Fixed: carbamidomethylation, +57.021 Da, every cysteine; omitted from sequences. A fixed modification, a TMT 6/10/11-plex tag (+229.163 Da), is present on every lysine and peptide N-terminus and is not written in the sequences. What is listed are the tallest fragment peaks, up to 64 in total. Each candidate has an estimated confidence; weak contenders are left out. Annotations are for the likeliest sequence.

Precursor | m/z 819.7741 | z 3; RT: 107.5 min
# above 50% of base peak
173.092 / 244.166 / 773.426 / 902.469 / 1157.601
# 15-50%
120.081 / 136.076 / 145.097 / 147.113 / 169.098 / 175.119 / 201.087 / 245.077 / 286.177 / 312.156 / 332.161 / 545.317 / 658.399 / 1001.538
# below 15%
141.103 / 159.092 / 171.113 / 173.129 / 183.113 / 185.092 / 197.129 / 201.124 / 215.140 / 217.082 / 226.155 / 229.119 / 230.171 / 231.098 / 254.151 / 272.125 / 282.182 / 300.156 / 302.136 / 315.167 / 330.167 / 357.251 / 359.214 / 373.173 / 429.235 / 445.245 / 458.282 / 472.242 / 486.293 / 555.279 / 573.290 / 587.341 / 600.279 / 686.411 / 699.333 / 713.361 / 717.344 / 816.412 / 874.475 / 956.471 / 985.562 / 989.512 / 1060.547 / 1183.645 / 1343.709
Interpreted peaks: b6 at 902.469, y9 at 1157.601, b5 at 773.426, y1 at 175.119, b7 at 1001.538, immonium F at 120.081, int PAY at 332.161, int PA at 169.098, b4 at 658.399, immonium Y at 136.076, int DE at 245.077, b3 at 545.317, int PAYL at 445.245, b9-H2O at 1183.645, int SI at 201.124, whole tag at 230.171, y7 at 989.512, int PA-CO at 141.103, int SI-H2O at 183.113, a6 at 874.475, b2 at 458.282, y11 at 1343.709, int DE-CO at 217.082, b1 at 359.214, y8 at 1060.547, y4 at 600.279, y5 at 713.361, int EVLS at 429.235, int VP at 197.129, int ID at 229.119, int SI-CO at 173.129
Rank 1: EVSIDEVLSVPAYLLFYDR
ID confidence: very strong, 99%
PTMs: only the fixed ones | Precursor mass error: -1.5 ppm | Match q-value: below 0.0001 | Source protein: Ubiquitin carboxyl-terminal hydrolase 30 homolog (Usp30, Q9W462) | Taxon: Drosophila melanogaster | Precursor neutral mass: 2456.300 Da | Order not fixed by the main ion series: S9-V10, Y13-L14, F16-D18

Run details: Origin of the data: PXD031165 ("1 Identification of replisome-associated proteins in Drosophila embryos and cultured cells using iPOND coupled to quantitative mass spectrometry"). The sample originates from Drosophila melanogaster. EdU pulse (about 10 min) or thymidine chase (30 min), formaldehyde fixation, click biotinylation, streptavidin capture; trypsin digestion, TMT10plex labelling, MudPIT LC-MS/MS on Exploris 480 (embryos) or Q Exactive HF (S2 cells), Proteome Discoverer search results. enzyme=trypsin. Precursors were fragmented using HCD.